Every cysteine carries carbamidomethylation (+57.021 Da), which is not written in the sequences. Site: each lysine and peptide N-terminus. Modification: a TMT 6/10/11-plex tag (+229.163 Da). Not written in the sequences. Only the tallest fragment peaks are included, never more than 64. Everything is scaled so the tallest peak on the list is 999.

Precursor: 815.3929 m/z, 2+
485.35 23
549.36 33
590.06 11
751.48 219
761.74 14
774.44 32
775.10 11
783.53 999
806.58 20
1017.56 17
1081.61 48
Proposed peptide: TSVSM(+15.99)NTDNLM(+15.99)R (about even)
Annotated peaks: 549.36 [y4], 751.48 [b5], 806.58 [prec-H2O²⁺], 1081.61 [b8]

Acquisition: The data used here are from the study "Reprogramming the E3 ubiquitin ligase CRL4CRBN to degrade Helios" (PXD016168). The origin of the sample is Homo sapiens. Sample conditions: run type: fraction series; strain: Jurkat; material: cells; health: T-cell acute lymphoblastic leukemia cell line; time: 4 hours; tmt channels: vehicle (DMSO) x3, ALV1 1 µM, ALV2 1 µM; fraction: 20. The peptides come from proteins digested with trypsin. Measured on Orbitrap Fusion Lumos (CID). Low-resolution MS/MS; allow 0.5 m/z on fragment masses.